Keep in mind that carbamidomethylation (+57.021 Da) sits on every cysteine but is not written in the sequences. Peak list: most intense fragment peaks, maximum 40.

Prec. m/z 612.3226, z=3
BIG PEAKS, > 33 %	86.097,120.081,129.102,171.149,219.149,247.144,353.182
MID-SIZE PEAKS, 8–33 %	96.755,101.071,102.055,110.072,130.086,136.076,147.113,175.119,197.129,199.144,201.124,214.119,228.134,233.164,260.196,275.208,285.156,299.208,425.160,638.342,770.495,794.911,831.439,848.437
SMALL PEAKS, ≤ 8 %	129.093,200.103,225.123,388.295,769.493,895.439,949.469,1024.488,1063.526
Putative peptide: VFIGGVAQNTSEDEIKK
Confidence: good, 90%
Other contenders: n/a
Share of listed intensity explained: 58%; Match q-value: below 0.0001
What each peak is:
  147.113 y1
  275.208 y2
  388.295 y3
  848.437 y7
  1063.526 y9
  794.911 y15^2
  247.144 b2
  129.102 y1-18
  130.086 y1-17
  219.149 a2
  200.103 int AQ
  214.119 int GGV
  228.134 int IGG
  285.156 int GGVA
  86.097 immonium L/I
  101.071 immonium Q
  102.055 immonium E
  120.081 immonium F

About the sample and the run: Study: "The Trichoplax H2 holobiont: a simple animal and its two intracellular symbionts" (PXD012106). The sample derives from Trichoplax sp. H2. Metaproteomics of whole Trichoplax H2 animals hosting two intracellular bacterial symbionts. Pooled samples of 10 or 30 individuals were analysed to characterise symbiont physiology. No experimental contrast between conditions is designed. Experimental condition: material: whole animals. enzyme=trypsin. Fragmentation was carried out by HCD, with Q Exactive as the instrument.